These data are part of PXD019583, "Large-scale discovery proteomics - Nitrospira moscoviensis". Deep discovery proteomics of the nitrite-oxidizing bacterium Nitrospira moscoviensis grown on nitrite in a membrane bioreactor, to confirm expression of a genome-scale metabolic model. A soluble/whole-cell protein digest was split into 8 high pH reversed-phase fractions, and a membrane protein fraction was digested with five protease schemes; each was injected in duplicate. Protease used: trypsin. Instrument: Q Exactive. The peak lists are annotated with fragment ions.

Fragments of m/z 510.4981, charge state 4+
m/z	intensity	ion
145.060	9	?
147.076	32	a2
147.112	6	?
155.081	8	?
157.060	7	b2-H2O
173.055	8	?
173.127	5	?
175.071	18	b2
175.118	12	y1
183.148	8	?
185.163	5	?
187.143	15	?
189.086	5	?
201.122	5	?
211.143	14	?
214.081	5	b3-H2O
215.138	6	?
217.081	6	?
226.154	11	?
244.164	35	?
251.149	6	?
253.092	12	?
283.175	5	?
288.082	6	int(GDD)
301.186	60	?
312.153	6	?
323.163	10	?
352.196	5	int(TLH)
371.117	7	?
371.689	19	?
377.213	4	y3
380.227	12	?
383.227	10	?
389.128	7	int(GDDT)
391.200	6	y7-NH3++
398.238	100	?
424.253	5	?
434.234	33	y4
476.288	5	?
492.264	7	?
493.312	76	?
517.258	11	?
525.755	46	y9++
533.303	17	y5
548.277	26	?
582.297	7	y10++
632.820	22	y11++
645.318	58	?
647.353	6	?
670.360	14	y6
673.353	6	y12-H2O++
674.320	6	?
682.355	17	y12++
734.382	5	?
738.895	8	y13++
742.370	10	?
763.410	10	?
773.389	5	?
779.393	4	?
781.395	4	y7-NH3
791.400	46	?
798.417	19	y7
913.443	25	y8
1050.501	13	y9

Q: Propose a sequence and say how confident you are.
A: SSGDDTLVTLHDQHVGTTR
Confidence in the match: 99%
Competing matches: nothing close

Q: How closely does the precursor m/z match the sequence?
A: m/z calculated: 510.5002. Resulting error: -4.0 ppm.

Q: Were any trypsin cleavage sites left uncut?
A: No missed sites.